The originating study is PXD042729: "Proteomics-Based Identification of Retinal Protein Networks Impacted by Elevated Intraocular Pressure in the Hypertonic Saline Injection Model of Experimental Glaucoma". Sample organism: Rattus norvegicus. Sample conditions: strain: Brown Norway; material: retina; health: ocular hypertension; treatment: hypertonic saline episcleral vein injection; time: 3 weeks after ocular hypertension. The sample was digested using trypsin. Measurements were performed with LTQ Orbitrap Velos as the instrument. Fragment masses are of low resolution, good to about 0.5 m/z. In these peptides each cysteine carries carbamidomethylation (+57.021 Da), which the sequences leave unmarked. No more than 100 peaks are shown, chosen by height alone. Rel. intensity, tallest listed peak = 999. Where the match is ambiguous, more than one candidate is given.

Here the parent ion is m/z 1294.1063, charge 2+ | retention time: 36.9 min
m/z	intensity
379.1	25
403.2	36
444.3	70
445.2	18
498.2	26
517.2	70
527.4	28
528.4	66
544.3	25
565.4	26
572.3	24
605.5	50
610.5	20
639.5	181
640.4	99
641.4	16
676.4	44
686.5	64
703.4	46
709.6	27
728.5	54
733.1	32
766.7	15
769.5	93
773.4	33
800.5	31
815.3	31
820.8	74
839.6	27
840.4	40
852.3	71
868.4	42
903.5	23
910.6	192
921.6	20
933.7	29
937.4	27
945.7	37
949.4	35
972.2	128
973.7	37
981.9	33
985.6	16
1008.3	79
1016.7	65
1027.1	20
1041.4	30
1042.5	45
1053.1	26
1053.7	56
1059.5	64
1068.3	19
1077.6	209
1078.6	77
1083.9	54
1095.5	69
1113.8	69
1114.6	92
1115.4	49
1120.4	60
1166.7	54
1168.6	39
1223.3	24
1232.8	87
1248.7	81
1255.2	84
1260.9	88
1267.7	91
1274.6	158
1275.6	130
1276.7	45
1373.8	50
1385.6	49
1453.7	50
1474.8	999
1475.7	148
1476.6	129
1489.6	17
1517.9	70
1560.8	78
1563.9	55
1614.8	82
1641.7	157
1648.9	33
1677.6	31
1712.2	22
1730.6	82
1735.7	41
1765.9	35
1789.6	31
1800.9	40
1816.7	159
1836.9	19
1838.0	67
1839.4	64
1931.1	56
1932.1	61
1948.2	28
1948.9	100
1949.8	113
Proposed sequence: ESTAAYQTSSSPPIDAAAAEPYGFR
Confidence in the match: fairly confident, 90%
Lower-ranked matches: none close
Modified residues: none; Molecular formula: C113H167N29O41; Bond coverage: 7 of 24; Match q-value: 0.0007; Protein match: Microtubule-associated protein 1B (Map1b, P15205); Neutral mass: 2586.198 Da; Order taken from the database: E1-Q7, T8-S9, P12-A17, A19-E20, P21-Y22, G23-R25
Fragment annotation:
  1474.8 y14
  910.6 y8
  639.5 y5
  1475.7 y14 13C
  1949.8 b20 13C
  1948.9 b20
  640.4 y5 13C
  1517.9 b15-H2O
  1095.5 b11-H2O
  1931.1 b20-H2O
  605.5 b6-H2O
  1648.9 y16
  839.6 y7
  379.1 y3
  921.6 b9-H2O
  1836.9 y18